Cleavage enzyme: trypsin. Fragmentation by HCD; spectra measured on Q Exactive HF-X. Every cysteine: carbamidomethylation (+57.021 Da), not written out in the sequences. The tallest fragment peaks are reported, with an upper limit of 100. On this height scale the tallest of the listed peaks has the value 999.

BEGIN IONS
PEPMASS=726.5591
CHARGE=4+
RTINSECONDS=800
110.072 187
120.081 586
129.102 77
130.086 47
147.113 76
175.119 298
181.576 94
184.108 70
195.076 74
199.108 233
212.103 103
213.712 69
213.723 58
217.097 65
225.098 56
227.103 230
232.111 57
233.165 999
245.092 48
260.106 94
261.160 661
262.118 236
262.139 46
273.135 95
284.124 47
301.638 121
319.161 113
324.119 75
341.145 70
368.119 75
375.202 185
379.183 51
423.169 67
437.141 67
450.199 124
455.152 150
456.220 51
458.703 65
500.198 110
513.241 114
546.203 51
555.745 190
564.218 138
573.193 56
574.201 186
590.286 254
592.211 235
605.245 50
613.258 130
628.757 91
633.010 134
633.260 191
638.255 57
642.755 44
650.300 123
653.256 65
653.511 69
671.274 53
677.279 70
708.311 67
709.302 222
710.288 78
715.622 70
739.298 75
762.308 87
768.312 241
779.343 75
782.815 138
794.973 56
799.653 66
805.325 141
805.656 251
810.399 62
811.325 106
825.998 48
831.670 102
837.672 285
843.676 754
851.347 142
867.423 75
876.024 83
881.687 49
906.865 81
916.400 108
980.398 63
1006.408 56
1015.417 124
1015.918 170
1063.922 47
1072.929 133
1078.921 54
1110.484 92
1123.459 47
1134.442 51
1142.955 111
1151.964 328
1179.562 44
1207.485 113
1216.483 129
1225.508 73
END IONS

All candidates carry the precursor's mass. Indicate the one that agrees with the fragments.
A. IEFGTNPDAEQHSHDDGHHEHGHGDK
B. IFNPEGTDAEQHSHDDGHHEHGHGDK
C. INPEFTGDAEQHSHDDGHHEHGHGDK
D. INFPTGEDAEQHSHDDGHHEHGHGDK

The answer is B, IFNPEGTDAEQHSHDDGHHEHGHGDK. b and y ions with a match: 20 for A, 29 for B, 22 for C and 24 for D.

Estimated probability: 0.99
What each peak is: {"110.072": "H immonium", "120.081": "F immonium", "129.102": "y1-H2O", "130.086": "y1-NH3", "147.113": "y1", "184.108": "int(NP-CO)", "199.108": "int(PE-CO)", "212.103": "int(NP)", "225.098": "int(HS)", "227.103": "int(PE)", "233.165": "a2", "261.160": "b2", "262.118": "int(FN)", "262.139": "y2", "284.124": "int(PEG)", "319.161": "y3", "341.145": "int(NPE)", "368.119": "int(HDD)", "375.202": "b3", "455.152": "int(SHDD)", "456.220": "y4", "458.703": "y8++", "500.198": "int(PEGTD)", "513.241": "y5", "555.745": "y10++", "613.258": "y11++", "633.010": "y23++++", "633.260": "y23++++ M+1", "650.300": "y6", "677.279": "y18+++", "715.622": "y19+++", "739.298": "y13++", "768.312": "y21+++", "779.343": "y7", "782.815": "y14++", "811.325": "y22+++", "843.676": "y23+++", "851.347": "y15++", "881.687": "y24+++", "906.865": "y16-NH3++", "916.400": "y8", "1006.408": "y18-H2O++", "1015.417": "y18++", "1015.918": "y18++ M+1", "1063.922": "y19-H2O++", "1072.929": "y19++", "1110.484": "y10", "1123.459": "y20++", "1142.955": "y21-H2O++", "1151.964": "y21++", "1216.483": "y22++", "1225.508": "y11"}